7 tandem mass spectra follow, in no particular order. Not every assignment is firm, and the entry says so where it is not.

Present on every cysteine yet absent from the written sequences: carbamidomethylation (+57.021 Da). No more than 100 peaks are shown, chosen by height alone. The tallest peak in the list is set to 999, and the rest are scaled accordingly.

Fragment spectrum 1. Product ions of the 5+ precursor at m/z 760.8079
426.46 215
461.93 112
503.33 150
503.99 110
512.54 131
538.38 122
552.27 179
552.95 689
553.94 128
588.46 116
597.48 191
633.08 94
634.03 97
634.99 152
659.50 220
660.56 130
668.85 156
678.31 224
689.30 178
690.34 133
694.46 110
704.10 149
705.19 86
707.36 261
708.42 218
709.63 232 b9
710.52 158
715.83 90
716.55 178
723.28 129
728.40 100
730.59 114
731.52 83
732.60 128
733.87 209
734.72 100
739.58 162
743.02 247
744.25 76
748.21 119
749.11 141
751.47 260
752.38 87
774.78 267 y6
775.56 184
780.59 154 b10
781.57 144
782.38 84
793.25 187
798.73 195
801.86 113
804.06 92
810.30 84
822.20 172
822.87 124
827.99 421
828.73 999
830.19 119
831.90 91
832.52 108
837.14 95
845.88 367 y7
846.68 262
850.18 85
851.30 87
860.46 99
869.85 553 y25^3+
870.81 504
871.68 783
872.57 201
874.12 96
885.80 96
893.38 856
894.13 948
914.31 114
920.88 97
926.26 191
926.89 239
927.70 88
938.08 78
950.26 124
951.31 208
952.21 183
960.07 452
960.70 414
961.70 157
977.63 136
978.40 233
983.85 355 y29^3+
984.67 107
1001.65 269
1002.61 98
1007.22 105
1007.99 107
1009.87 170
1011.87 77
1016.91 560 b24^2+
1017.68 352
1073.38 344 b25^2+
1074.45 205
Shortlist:
* AGAAKPAAAAAATVAAAAAAPKEEIPANKAEAQAWIAAWK isolated at M+1 (98%)

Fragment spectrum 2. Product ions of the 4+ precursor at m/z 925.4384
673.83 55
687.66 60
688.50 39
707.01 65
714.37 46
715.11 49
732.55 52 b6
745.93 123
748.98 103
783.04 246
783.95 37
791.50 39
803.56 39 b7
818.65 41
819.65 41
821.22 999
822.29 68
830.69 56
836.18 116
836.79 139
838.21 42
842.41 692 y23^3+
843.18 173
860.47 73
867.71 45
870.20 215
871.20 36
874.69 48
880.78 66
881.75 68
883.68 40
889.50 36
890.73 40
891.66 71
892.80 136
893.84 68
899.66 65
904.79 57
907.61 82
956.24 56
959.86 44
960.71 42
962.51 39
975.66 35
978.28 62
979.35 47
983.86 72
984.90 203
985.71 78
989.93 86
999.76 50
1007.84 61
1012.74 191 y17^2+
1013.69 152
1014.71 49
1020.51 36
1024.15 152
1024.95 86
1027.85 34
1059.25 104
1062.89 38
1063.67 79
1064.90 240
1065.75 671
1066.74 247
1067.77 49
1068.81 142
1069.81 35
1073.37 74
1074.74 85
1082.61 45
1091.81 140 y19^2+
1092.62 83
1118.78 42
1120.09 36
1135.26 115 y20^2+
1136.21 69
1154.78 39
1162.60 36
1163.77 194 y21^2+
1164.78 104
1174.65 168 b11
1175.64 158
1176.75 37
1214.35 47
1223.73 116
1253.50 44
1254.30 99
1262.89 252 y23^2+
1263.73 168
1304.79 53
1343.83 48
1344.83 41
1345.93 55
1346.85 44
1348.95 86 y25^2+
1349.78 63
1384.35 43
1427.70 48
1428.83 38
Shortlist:
* VIKDYIAQAGDPTGSGTGGESIYGEPFRDEFHQR isolated at M+1 (85%)

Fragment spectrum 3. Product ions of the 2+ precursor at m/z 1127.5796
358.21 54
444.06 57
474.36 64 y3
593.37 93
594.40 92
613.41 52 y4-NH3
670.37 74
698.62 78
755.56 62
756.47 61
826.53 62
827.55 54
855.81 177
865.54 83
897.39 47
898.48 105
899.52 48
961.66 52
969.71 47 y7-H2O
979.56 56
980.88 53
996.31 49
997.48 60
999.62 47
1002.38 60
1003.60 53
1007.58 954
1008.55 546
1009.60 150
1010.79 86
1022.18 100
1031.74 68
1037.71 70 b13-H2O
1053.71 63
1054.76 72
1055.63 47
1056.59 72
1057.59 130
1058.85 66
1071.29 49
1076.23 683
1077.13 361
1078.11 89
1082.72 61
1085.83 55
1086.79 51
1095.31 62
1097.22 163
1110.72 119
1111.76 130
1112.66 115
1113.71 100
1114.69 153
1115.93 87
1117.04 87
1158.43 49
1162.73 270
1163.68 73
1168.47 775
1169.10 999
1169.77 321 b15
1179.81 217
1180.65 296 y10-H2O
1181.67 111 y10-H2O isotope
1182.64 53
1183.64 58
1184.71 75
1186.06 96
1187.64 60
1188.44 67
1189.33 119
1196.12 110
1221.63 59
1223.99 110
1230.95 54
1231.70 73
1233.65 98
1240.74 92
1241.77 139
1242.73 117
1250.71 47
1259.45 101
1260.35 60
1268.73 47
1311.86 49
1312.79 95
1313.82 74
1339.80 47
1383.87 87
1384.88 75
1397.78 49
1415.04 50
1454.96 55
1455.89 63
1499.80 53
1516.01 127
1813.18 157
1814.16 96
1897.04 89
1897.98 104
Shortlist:
* AAAAAAMAAAGARGGPEVERLWR isolated at M+1 (30%)
* QAAASASAAAAAAGAGSAAAGGALVNPK isolated at M+1 (20%)
* Q[Deamidated]AAASASAAAAAAGAGSAAAGGALVNPK (5%)

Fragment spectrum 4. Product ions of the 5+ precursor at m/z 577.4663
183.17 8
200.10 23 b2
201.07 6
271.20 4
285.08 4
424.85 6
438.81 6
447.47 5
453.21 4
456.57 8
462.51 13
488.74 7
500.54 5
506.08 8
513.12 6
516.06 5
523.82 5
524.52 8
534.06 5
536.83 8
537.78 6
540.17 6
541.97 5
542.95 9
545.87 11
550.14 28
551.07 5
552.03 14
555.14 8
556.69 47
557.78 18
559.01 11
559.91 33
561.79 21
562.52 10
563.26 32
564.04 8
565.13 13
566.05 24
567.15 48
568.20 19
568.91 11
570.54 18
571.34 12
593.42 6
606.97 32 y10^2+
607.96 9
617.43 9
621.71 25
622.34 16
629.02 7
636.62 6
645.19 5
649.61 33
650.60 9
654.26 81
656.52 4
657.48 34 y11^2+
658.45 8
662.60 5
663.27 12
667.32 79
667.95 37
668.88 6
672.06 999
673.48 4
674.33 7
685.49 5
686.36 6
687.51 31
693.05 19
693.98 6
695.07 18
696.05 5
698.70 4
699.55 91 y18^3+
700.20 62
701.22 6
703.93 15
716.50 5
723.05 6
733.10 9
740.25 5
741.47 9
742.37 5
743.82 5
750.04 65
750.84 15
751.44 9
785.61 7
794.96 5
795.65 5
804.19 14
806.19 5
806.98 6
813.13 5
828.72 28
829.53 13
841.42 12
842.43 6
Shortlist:
* AQAETGEVKGHYLNATAGTCEEMMKR isolated at M+1 (85%)

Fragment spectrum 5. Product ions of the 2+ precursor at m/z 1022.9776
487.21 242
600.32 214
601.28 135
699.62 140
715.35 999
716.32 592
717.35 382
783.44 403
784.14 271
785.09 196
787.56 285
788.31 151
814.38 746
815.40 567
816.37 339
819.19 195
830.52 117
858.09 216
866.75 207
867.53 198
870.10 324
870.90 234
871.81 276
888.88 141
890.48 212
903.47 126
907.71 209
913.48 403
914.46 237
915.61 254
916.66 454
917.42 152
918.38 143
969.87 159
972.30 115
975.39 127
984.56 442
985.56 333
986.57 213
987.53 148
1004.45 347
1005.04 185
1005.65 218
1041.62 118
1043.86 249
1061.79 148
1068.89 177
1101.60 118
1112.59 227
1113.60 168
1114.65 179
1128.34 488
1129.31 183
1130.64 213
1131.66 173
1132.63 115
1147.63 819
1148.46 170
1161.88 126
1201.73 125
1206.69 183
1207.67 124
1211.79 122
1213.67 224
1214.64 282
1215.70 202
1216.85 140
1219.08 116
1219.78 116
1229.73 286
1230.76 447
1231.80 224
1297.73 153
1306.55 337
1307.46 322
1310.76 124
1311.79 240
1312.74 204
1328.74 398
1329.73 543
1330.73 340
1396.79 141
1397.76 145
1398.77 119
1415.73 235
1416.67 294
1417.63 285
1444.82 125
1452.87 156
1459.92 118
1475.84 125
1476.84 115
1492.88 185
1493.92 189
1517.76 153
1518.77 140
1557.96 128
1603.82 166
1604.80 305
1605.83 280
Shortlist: no confident match

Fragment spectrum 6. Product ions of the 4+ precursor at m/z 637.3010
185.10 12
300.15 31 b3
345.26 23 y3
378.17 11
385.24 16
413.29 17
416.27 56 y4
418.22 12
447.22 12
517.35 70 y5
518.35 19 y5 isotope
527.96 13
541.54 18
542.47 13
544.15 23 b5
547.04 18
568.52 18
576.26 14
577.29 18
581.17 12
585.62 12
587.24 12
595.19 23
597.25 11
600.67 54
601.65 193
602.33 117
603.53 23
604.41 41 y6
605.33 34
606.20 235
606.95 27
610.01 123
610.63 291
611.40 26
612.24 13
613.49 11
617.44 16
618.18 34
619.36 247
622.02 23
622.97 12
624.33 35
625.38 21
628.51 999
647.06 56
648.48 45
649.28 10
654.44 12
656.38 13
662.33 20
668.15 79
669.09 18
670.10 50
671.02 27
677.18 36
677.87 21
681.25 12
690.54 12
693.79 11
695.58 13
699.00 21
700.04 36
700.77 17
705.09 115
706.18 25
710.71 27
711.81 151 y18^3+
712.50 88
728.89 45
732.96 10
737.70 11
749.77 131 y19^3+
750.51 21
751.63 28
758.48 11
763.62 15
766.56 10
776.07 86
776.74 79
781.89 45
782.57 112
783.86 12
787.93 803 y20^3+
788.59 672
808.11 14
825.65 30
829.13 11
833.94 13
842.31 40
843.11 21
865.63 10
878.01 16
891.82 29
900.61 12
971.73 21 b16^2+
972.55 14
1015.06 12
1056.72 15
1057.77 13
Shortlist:
* ALDIMFLLHAEHEM[Oxidation]NCSTAAVR isolated at M+1 (90%)
* ALDIM[Oxidation]FLLHAEHEMNCSTAAVR isolated at M+1 (5%)
These differ only in where the modification sits.

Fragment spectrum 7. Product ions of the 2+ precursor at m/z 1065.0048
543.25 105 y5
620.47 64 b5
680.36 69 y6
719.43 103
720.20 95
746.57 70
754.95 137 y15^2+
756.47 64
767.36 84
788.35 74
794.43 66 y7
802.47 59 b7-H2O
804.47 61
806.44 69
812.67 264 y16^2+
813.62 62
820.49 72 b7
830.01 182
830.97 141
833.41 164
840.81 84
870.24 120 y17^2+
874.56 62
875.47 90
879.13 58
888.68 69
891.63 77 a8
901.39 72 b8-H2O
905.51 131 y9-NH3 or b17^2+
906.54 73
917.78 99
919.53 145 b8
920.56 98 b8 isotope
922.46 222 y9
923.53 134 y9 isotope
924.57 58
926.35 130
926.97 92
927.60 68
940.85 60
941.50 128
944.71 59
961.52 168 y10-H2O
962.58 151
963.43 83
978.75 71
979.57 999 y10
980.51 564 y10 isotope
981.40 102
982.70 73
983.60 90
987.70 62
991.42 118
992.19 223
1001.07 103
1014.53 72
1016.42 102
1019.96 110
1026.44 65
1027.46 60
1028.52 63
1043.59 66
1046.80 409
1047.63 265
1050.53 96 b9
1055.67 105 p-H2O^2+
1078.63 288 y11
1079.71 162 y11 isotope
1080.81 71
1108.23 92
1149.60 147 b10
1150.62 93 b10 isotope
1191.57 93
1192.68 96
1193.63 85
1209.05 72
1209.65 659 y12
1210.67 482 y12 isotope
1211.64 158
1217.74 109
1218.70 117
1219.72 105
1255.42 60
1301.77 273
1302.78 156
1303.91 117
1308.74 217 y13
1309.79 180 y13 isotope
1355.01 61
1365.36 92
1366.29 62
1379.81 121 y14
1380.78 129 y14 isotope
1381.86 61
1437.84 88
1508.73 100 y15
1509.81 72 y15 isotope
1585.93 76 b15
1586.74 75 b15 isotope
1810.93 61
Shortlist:
* YLLDDEAVMVGGANHSHATK isolated at M+1 (99%)

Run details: The sample under study is from Chlamydomonas reinhardtii. The sample: run type: fraction series; strain: UTEX 2337 (cell wall-less); material: whole cells; extract: nuclear extract (CelLytic PN kit); method: size exclusion fractionation (BioSep-SEC-s4000), Orbitrap Fusion; fraction: 34. The proteins underwent trypsin digestion. Low-resolution MS/MS; allow 0.5 m/z on fragment masses.